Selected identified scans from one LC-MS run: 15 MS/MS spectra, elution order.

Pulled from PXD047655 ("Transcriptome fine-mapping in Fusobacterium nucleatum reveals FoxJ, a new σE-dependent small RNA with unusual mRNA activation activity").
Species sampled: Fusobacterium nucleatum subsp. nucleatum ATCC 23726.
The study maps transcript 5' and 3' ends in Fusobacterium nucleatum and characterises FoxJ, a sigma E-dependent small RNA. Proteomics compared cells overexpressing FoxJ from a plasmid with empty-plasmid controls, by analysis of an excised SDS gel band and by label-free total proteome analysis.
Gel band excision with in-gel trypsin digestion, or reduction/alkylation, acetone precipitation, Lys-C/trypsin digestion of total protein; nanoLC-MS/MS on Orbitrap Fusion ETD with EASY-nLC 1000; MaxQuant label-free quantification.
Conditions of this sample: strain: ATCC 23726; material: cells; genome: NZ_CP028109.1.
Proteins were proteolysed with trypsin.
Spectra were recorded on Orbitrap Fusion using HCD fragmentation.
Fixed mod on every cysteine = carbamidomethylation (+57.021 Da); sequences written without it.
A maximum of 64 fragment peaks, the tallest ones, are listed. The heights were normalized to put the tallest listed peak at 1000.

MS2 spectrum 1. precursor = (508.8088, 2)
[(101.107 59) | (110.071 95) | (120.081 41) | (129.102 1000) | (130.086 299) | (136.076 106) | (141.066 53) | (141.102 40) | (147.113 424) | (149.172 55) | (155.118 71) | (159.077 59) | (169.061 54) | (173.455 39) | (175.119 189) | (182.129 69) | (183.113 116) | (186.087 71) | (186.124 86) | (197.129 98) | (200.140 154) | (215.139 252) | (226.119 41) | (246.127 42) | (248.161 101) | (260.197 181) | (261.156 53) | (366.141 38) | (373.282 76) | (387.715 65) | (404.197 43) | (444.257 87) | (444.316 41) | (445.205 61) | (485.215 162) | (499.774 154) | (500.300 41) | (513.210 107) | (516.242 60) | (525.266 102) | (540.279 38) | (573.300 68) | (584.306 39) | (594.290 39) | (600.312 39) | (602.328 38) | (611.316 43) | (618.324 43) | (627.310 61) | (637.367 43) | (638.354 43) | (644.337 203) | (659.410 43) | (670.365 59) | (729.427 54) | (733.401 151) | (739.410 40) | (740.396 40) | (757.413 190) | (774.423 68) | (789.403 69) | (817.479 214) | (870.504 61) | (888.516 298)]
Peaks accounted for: y1 (147.113), y2 (260.197), y3 (373.282), y4 (444.316), y6 (659.410), y8 (817.479), y9 (888.516), b2 (200.140), b6 (573.300), b7 (644.337), b9 (870.504), y1-H2O (129.102), y1-NH3 (130.086), b2-H2O (182.129), b2-NH3 (183.113), b7-NH3 (627.310), b8-H2O (739.410), b8-NH3 (740.396), a1 (101.107), parent-NH3 2+ (500.300)
Shortlist:
  KAGTTNALLK (almost certain)
Molecular formula: C44H81N13O14
Backbone bonds with an ion: 7 of 9
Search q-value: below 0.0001
Organism: Fusobacterium nucleatum

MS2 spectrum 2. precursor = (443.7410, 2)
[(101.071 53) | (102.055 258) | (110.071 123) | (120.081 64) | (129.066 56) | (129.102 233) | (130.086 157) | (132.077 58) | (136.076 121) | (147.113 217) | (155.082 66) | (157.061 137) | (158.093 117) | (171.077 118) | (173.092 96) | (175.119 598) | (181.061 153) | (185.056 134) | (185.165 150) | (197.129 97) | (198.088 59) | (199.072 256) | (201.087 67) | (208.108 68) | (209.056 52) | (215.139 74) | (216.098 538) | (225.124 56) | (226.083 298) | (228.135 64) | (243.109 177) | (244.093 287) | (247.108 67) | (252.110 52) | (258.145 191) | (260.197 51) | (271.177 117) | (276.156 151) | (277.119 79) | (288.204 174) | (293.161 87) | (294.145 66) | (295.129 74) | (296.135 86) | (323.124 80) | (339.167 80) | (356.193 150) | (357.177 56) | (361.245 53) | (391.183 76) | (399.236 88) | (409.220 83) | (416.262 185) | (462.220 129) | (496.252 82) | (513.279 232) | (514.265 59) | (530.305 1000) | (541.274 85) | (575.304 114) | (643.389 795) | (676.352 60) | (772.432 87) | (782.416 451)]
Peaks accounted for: y1 (175.119), y2 (288.204), y3 (416.262), y4 (530.305), y5 (643.389), y6 (772.432), b2 (244.093), b3 (357.177), y1-NH3 (158.093), y2-NH3 (271.177), y3-NH3 (399.236), y4-NH3 (513.279), b2-H2O (226.083), b3-H2O (339.167), a2 (216.098), IN internal (228.135), NQ internal (243.109), INQ internal (356.193), Imm-Q (101.071), Imm-E (102.055)
Shortlist:
  NEINQLR (almost certain)
Molecular formula: C36H63N13O13
Backbone bonds with an ion: 6 of 6
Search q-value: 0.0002
Organism: Fusobacterium nucleatum

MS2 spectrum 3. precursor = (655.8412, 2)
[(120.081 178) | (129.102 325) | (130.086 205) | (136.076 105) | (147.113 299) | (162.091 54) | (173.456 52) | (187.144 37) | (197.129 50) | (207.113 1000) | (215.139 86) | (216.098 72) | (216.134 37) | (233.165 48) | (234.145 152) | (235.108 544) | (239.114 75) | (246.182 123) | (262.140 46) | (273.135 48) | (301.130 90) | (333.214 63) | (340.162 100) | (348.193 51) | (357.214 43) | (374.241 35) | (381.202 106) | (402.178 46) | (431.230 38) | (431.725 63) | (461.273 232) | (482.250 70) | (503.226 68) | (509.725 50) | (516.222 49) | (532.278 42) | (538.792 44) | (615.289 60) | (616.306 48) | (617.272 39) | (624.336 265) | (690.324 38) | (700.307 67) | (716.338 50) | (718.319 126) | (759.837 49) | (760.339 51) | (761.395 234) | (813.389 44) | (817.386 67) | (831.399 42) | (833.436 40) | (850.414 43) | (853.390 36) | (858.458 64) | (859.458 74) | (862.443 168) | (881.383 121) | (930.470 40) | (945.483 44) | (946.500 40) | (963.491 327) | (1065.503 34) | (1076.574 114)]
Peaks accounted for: y1 (147.113), y2 (246.182), y3 (374.241), y4 (461.273), y5 (624.336), y6 (761.395), y6 2+ (381.202), y7 (862.443), y7 2+ (431.725), y8 (963.491), y8 2+ (482.250), y9 (1076.574), y9 2+ (538.792), b2 (235.108), b3 (348.193), b7 (850.414), b9 (1065.503), y1-H2O (129.102), y1-NH3 (130.086), y3-NH3 (357.214), y8-H2O (945.483), b4-H2O (431.230), b5-H2O (532.278), a2 (207.113), IT-CO internal (187.144), IT-H2O internal (197.129), IT internal (215.139), SQ internal (216.098), TH internal (239.114), HY-CO internal (273.135), HY internal (301.130), TTH internal (340.162), THY internal (402.178), TTHY internal (503.226), HYSQ internal (516.222), Imm-F (120.081), Imm-Y (136.076)
Shortlist:
  SFITTHYSQVK (almost certain)
Molecular formula: C60H91N15O18
Backbone bonds with an ion: 9 of 10
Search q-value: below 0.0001
Organism: Fusobacterium nucleatum

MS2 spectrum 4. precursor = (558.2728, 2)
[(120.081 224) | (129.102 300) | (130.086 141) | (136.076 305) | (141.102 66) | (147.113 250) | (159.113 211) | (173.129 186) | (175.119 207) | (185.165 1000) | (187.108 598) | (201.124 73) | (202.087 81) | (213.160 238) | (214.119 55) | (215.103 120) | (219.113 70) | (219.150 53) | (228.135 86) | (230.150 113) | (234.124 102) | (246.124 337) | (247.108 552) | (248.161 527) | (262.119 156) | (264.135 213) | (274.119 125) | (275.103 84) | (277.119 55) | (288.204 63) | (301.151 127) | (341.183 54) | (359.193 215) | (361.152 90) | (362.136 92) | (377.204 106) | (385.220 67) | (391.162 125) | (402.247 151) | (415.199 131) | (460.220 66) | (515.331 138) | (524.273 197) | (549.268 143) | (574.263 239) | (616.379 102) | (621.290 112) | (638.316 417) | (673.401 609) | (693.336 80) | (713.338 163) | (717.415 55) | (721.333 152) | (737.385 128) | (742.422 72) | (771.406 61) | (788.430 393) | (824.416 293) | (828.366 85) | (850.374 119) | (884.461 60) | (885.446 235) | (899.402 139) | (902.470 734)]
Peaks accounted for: y1 (147.113), y2 (248.161), y3 (377.204), y4 (524.273), y5 (638.316), y6 (737.385), y7 (824.416), y1-H2O (129.102), y1-NH3 (130.086), y2-H2O (230.150), y3-H2O (359.193), y5-NH3 (621.290), b2-H2O (274.119), b2-NH3 (275.103), b3-H2O (361.152), b3-NH3 (362.136), b4-H2O (460.220), b5-H2O (574.263), b6-H2O (721.333), b7-H2O (850.374), a2 (264.135), parent-H2O 2+ (549.268), SVN internal (301.151), NFE internal (391.162), Imm-F (120.081), Imm-Y (136.076)
Shortlist:
  QYSVNFETK (almost certain)
Molecular formula: C50H74N12O17
Backbone bonds with an ion: 7 of 8
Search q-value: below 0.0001
Organism: Fusobacterium nucleatum

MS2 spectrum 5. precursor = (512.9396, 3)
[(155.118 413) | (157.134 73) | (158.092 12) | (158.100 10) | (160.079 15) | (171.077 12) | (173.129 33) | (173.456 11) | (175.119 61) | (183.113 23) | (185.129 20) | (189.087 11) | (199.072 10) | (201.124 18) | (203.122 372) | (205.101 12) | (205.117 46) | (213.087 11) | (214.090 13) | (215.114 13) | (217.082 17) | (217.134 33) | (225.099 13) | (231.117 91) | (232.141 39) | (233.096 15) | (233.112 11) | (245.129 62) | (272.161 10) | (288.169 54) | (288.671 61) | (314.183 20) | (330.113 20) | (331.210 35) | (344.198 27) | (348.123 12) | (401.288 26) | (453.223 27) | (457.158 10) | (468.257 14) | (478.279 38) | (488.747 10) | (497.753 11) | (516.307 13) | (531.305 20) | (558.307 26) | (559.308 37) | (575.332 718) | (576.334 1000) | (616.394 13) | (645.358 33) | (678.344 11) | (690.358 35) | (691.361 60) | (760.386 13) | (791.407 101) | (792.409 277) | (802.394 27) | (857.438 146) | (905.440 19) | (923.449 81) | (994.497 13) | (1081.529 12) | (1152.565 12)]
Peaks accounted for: y1 (175.119), y3 (401.288), y5 (645.358), y6 (760.386), y7 (857.438), y8 (994.497), y8 2+ (497.753), y9 (1081.529), y10 (1152.565), b2 (185.129), b3 (272.161), y1-NH3 (158.092), y8-H2O 2+ (488.747), a2 (157.134)
Shortlist:
  ALSIASHPDEDILR (highly likely)
Molecular formula: C66H109N19O23
Backbone bonds with an ion: 10 of 13
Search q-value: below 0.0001
Organism: Fusobacterium nucleatum

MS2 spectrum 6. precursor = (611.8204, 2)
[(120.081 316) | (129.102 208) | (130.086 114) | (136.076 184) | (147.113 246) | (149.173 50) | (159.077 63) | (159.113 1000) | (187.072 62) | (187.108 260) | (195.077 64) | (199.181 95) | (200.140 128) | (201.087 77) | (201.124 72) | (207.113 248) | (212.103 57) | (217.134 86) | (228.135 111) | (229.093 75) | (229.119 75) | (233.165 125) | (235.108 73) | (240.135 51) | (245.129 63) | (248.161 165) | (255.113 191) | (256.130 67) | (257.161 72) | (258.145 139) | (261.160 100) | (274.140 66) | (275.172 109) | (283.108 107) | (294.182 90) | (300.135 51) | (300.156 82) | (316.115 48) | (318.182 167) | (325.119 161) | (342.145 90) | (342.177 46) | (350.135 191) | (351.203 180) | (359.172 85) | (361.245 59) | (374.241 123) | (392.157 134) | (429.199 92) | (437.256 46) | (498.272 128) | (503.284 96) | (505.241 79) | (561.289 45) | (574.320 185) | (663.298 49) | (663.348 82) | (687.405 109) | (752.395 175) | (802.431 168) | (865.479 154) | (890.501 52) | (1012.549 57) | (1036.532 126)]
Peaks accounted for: y1 (147.113), y2 (275.172), y3 (374.241), y4 (503.284), y5 (574.320), y6 (687.405), y7 (802.431), y9 (1036.532), b2 (187.108), b3 (274.140), y1-H2O (129.102), y1-NH3 (130.086), y2-H2O (257.161), y2-NH3 (258.145), b3-H2O (256.130), a2 (159.113), DIA internal (300.156), SFD internal (350.135), DIAE internal (429.199), Imm-F (120.081)
Shortlist:
  SVSFDIAEVQK (almost certain)
Molecular formula: C54H87N13O19
Backbone bonds with an ion: 9 of 10
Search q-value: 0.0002
Organism: Fusobacterium nucleatum

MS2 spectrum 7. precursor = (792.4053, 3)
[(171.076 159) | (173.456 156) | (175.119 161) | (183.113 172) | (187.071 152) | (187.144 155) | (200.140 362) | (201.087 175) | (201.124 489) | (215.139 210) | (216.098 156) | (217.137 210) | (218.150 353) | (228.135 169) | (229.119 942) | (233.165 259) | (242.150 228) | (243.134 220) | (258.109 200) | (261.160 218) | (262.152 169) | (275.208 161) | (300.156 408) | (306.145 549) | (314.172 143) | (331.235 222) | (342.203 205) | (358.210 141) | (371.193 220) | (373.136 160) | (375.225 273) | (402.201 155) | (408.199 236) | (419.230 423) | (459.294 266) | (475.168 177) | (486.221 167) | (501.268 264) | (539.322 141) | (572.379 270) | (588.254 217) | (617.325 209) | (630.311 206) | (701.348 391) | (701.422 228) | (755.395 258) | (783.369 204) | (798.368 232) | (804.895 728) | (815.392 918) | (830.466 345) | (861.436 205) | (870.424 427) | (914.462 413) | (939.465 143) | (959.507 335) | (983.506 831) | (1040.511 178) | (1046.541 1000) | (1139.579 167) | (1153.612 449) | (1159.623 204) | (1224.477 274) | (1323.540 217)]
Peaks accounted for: y2 (218.150), y3 (331.235), y4 (459.294), y5 (572.379), y6 (701.422), y7 (830.466), y8 (959.507), y9 (1046.541), y10 (1159.623), b4 (402.201), b5 (501.268), b6 (630.311), b7 (701.348), b8 (815.392), b8 2+ (408.199), b9 (914.462), y2-H2O (200.140), y2-NH3 (201.124), b8-NH3 (798.368), VEA internal (300.156), ELQ internal (371.193), SEEE internal (475.168)
Shortlist:
  TGDKVEANVSTNLSEEELQIAK (almost certain)
Molecular formula: C99H167N27O40
Backbone bonds with an ion: 15 of 21
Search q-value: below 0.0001
Organism: Fusobacterium nucleatum

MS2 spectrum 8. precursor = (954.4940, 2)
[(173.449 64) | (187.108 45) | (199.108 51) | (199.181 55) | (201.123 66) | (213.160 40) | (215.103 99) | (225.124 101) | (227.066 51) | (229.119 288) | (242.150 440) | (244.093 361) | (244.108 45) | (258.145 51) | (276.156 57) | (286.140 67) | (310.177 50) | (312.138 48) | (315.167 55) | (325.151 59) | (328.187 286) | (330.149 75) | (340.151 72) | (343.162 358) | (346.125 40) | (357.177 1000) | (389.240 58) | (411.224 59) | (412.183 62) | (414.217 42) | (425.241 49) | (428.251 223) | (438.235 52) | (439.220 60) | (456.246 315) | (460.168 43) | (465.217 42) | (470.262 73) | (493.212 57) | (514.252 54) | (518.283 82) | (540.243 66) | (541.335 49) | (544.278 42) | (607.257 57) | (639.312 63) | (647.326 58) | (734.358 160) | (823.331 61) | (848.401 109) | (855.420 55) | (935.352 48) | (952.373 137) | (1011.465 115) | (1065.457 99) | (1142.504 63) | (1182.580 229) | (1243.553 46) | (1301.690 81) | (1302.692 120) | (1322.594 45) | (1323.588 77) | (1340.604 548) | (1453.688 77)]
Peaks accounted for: y2 (310.177), y4 (544.278), y10 (1182.580), b2 (229.119), b3 (328.187), a2 (201.123)
Shortlist:
  VEVVEGIPQGEQVSFYK (highly likely)
Molecular formula: C87H134N20O28
Backbone bonds with an ion: 5 of 16
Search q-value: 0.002
Organism: Fusobacterium nucleatum
Likely co-fragmented peptide: IQDVLPTMYNSEEIEK, charge 2, m/z 954.97; its peaks: b2 (242.150), y2 (276.156), b3 (357.177), y3 (389.240), b4 (456.246), y4 (518.283), y5 (647.326), y6 (734.358), y7 (848.401), y8 (1011.465), y9 (1142.504), y10 (1243.553), y11 (1340.604), y12 (1453.688)

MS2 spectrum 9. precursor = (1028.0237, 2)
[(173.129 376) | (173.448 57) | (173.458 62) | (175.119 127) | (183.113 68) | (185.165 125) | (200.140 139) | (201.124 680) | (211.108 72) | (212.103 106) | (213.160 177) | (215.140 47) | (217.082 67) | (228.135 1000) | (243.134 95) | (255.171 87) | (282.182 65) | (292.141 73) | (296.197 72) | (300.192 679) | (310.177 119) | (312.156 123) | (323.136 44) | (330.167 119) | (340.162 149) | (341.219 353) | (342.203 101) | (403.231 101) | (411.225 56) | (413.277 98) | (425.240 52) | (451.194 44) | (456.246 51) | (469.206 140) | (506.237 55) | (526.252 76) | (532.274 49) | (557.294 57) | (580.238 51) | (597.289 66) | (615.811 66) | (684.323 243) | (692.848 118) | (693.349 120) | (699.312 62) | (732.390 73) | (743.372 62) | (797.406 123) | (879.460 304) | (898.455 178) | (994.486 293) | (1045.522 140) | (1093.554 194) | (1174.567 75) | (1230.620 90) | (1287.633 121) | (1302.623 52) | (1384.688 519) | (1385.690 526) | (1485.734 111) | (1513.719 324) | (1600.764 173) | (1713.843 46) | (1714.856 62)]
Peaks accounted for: y2 (310.177), y4 (526.252), y5 (597.289), y6 (684.323), y7 (797.406), y8 (898.455), y9 (1045.522), y10 (1174.567), y11 (1302.623), y13 (1513.719), b2 (201.124), b3 (300.192), b4 (413.277), b2-H2O (183.113), b3-H2O (282.182), a2 (173.129), PNQ internal (340.162), VLE internal (342.203), EPNQ internal (469.206)
Shortlist:
  SIVLEPNQEFTLSASEYK (almost certain)
Molecular formula: C92H143N21O32
Backbone bonds with an ion: 13 of 17
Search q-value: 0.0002
Organism: Fusobacterium nucleatum

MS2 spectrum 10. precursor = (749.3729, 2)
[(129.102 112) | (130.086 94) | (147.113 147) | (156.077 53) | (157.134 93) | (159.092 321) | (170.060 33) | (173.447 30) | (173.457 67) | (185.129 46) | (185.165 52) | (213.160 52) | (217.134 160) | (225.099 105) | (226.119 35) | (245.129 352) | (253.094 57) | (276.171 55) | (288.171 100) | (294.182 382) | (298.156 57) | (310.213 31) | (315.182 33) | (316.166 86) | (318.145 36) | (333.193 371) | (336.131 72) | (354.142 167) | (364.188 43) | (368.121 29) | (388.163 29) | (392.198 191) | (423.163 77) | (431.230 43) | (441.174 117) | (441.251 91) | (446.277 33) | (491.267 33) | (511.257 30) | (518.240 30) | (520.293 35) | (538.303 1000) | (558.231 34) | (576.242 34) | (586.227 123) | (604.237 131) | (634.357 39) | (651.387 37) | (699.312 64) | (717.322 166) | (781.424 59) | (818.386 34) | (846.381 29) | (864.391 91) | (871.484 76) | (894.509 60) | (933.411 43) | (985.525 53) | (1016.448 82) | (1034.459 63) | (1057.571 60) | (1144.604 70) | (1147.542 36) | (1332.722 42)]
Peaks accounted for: y1 (147.113), y2 (333.193), y3 (446.277), y5 (634.357), y6 (781.424), y7 (894.509), y8 (1057.571), y9 (1144.604), b3 (354.142), b4 (441.174), b5 (604.237), b6 (717.322), b7 (864.391), y1-H2O (129.102), y1-NH3 (130.086), y2-H2O (315.182), y2-NH3 (316.166), b3-H2O (336.131), b4-H2O (423.163), b5-H2O (586.227), b6-H2O (699.312), b7-H2O (846.381), b8-H2O (933.411), b9-H2O (1034.459), b10-H2O (1147.542), a5 (576.242), SYI internal (364.188), HSY internal (388.163), SYIF internal (511.257), Imm-W (159.092)
Shortlist:
  TDHSYIFSTIWK (almost certain)
Molecular formula: C71H100N16O20
Backbone bonds with an ion: 8 of 11
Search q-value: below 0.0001
Organism: Fusobacterium nucleatum

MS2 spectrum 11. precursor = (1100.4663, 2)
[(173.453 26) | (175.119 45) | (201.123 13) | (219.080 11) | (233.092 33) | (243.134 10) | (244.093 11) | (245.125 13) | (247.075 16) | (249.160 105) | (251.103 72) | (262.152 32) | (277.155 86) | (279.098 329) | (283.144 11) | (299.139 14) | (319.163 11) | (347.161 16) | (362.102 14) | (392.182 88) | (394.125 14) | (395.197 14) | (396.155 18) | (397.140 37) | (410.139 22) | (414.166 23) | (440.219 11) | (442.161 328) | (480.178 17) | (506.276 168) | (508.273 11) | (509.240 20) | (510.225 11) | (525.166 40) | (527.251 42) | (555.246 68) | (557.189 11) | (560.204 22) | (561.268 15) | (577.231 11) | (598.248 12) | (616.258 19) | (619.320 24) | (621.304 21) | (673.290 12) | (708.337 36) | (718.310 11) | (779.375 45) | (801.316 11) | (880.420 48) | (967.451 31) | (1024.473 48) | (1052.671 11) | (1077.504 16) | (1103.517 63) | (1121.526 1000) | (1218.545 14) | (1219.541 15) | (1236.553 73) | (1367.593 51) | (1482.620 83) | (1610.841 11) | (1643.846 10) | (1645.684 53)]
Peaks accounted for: y1 (175.119), y2 (262.152), y4 (506.276), y5 (621.304), y6 (708.337), y7 (779.375), y8 (880.420), y9 (967.451), y10 (1024.473), y11 (1121.526), y11 2+ (561.268), y12 (1236.553), y13 (1367.593), y14 (1482.620), y15 (1645.684), b2 (279.098), b3 (442.161), b4 (555.246), b5 (718.310), y2-NH3 (245.125), y11-H2O (1103.517), y12-H2O (1218.545), a2 (251.103), a3 (414.166), a4 (527.251), MS internal (219.080), DM internal (247.075), YL-CO internal (249.160), YL internal (277.155), DMD internal (362.102), DYL internal (392.182), YDM internal (410.139), YLY internal (440.219), YDMD internal (525.166), y12-H2O 13C (1219.541)
Shortlist:
  YDYLYDMDPGSTASDLMSR (almost certain)
Molecular formula: C94H138N22O35S2
Backbone bonds with an ion: 16 of 18
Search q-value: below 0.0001
Organism: Fusobacterium nucleatum

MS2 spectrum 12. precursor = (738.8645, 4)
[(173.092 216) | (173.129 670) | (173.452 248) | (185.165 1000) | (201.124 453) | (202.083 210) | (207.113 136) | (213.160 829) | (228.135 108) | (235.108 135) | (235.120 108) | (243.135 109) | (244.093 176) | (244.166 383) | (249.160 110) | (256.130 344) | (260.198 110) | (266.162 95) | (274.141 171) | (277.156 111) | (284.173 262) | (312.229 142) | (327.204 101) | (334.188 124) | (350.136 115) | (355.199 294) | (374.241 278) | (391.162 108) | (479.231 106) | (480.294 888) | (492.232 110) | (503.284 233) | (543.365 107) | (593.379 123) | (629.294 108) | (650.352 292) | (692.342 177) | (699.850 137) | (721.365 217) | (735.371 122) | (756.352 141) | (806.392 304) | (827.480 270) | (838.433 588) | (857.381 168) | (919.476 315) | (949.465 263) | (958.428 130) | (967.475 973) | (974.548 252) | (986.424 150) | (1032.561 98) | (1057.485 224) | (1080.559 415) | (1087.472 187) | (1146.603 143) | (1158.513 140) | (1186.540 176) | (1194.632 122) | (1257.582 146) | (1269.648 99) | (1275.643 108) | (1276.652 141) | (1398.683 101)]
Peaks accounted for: y2 (260.198), y3 (374.241), y4 (503.284), y5 (650.352), y7 (838.433), y8 (967.475), y9 (1080.559), b2 (213.160), b3 (312.229), b12 (1269.648), b13 (1398.683), b13 2+ (699.850), b14 2+ (735.371), y8-H2O (949.465), a2 (185.165), PHV internal (334.188), FEN internal (391.162)
Shortlist:
  VLVTPHVGSYTDEAASNMIETSFENLK (highly likely)
Molecular formula: C129H202N32O45S
Backbone bonds with an ion: 12 of 26
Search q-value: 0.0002
Organism: Fusobacterium nucleatum
Likely co-fragmented peptide: SIENLLNSIEESK, charge 2, m/z 738.38; its peaks: b2 (201.124), y4 (492.232), y7 (806.392), y8 (919.476), y9 (1032.561), y10 (1146.603), y11 (1275.643)

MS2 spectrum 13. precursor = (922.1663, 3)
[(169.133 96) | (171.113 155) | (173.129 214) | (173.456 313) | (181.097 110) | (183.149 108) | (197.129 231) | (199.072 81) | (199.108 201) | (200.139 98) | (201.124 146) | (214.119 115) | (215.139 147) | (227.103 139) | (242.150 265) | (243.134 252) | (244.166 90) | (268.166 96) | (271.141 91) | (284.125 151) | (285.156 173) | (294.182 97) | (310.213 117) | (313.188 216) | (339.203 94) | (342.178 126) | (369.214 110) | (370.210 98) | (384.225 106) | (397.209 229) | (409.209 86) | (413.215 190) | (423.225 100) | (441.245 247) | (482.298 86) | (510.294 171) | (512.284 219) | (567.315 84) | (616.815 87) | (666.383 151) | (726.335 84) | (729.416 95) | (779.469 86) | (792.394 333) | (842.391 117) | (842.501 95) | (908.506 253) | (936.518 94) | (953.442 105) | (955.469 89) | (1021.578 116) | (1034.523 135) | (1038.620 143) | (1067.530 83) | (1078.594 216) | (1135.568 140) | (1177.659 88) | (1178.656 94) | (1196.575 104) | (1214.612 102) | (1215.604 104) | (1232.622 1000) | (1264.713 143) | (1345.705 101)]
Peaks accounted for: y7 (792.394), y9 (1034.523), y10 (1135.568), y11 (1232.622), y11 2+ (616.815), y12 (1345.705), b3 (242.150), b4 (313.188), b5 (384.225), b6 (441.245), b7 (512.284), b12 (1021.578), b13 (1078.594), b14 (1177.659), y11-H2O (1214.612), y11-NH3 (1215.604), AAGA internal (271.141), PEG internal (284.125), PEGL internal (397.209), PEGLI internal (510.294), PEGLIG internal (567.315), b14 13C (1178.656)
Shortlist:
  AAVAAGAPEGLIGVIEIPTIEGTNELMK (highly likely)
Molecular formula: C122H206N30O40S
Backbone bonds with an ion: 13 of 27
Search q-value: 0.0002
Organism: Fusobacterium nucleatum

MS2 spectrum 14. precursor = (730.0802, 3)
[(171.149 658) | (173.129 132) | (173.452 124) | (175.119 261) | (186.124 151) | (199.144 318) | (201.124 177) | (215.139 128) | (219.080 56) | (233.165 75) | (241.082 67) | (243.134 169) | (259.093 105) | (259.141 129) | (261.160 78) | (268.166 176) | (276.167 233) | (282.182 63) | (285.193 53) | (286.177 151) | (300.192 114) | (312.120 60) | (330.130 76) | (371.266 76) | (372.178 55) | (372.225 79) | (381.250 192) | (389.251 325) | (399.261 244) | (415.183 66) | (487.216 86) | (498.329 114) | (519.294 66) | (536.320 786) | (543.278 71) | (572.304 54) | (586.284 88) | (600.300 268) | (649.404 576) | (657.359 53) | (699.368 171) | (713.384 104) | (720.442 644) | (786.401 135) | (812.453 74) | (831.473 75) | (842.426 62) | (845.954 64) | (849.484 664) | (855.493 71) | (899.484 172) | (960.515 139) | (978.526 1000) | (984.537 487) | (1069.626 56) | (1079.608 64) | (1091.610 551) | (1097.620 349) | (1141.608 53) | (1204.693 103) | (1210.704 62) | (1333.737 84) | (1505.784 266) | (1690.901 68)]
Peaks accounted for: y1 (175.119), y2 (276.167), y3 (389.251), y4 (536.320), y5 (649.404), y6 (720.442), y7 (849.484), y8 (978.526), y9 (1091.610), y10 (1204.693), y11 (1333.737), y13 (1505.784), y15 (1690.901), y15 2+ (845.954), b2 (199.144), b3 (286.177), b4 (399.261), b5 (498.329), b9 (855.493), b10 (984.537), b11 (1097.620), b12 (1210.704), y2-NH3 (259.141), y3-NH3 (372.225), y3-H2O 2+ (186.124), y4-NH3 (519.294), y7-H2O (831.473), y8-H2O (960.515), b3-H2O (268.166), b4-H2O (381.250), b11-H2O (1079.608), a2 (171.149), a4 (371.266), a11 (1069.626), SL-CO internal (173.129), SL internal (201.124), LT internal (215.139), LF-CO internal (233.165), EE-H2O internal (241.082), EI internal (243.134), EE internal (259.093), LF internal (261.160), VSL-H2O internal (282.182), VGK internal (285.193), VSL internal (300.192), EEA-H2O internal (312.120), EEA internal (330.130), IEE internal (372.178), GDEI internal (415.183)
Shortlist:
  VVSLVGKGDEIIEEALFLTR (almost certain)
Molecular formula: C99H166N24O31
Backbone bonds with an ion: 16 of 19
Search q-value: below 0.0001
Organism: Fusobacterium nucleatum

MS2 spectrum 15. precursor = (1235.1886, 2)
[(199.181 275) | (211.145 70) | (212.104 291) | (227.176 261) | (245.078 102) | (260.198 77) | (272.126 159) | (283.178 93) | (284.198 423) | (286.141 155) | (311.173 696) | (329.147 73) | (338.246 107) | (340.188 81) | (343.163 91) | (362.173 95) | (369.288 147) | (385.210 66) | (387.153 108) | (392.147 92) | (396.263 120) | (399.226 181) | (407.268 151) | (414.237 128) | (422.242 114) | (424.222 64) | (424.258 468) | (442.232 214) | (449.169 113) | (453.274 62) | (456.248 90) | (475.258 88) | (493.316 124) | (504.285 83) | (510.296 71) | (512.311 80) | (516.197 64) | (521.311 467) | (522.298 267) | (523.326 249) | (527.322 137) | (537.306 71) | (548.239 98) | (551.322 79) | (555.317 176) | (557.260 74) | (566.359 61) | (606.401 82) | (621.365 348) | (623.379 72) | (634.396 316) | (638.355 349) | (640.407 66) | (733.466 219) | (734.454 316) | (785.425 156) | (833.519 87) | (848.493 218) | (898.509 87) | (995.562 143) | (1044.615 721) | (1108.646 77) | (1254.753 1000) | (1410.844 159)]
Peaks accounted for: y2 (260.198), y3 (407.268), y4 (522.298), y5 (621.365), y6 (734.454), y7 (833.519), y9 (1044.615), y11 (1254.753), y13 (1410.844), b2 (227.176), b3 (284.198), b5 (512.311), y4-H2O (504.285), b6-H2O (551.322), a2 (199.181), DGV internal (272.126), GID internal (286.141), PNV internal (311.173), GIDG internal (343.163), VDF internal (362.173), IDGV internal (385.210), DGVD internal (387.153), DEF internal (392.147), LGID internal (399.226), PLPN internal (422.242), LPNV internal (424.258), DEFG internal (449.169), IVDF internal (475.258), PLPNV internal (521.311), PNVIV internal (523.326), PLPNVI internal (634.396), PNVIVD internal (638.355)
Shortlist:
  LLGIDGVDEFGVPLPNVIVDFIK (almost certain)
Molecular formula: C117H185N25O33
Backbone bonds with an ion: 12 of 22
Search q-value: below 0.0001
Organism: Fusobacterium nucleatum